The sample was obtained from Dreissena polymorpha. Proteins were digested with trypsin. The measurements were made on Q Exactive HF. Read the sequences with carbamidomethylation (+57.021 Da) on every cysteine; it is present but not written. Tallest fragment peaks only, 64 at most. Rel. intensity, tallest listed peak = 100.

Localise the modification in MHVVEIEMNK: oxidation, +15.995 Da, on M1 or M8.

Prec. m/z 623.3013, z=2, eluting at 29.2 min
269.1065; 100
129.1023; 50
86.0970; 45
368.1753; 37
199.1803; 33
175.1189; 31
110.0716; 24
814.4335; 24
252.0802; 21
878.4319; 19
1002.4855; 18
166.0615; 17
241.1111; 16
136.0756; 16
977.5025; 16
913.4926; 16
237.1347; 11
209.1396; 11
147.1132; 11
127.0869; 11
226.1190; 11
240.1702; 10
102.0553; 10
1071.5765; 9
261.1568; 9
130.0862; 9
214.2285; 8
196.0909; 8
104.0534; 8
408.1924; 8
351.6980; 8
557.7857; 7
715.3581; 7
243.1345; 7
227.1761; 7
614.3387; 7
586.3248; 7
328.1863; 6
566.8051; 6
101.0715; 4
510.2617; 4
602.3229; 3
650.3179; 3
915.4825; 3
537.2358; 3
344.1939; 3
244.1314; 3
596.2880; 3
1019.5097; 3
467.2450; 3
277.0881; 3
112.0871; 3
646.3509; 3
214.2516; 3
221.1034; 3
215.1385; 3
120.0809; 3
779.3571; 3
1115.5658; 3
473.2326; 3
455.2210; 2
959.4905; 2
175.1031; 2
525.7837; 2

The location is M8: MHVVEIEM[+15.9949]NK. Agreement with b2 at 269.1065, b3 at 368.1753 and y7 at 878.4319 is found for M8 but not for M1.

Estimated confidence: very high
Assigned peaks: imm L/I at 86.0970, imm E at 102.0553, imm M at 104.0534, imm H at 110.0716, y1-H2O at 129.1023, y1-NH3 at 130.0862, y1 at 147.1132, int. HV-CO at 209.1396, int. EI-CO at 215.1385, int. HV at 237.1347, a2 at 241.1111, int. EI at 243.1345, y2-NH3 at 244.1314, y2 at 261.1568, b2 at 269.1065, int. EM[+15.9949] at 277.0881, int. VVE at 328.1863, y3-CH4SO at 344.1939, b3 at 368.1753, y3 at 408.1924, b4 at 467.2450, y9-CH4SO^2 at 525.7837, y4 at 537.2358, y9^2 at 557.7857, y5-CH4SO at 586.3248, b5 at 596.2880, y5 at 650.3179, y6 at 779.3571, y7-CH4SO at 814.4335, y7 at 878.4319, y8-H2O at 959.4905, y8 at 977.5025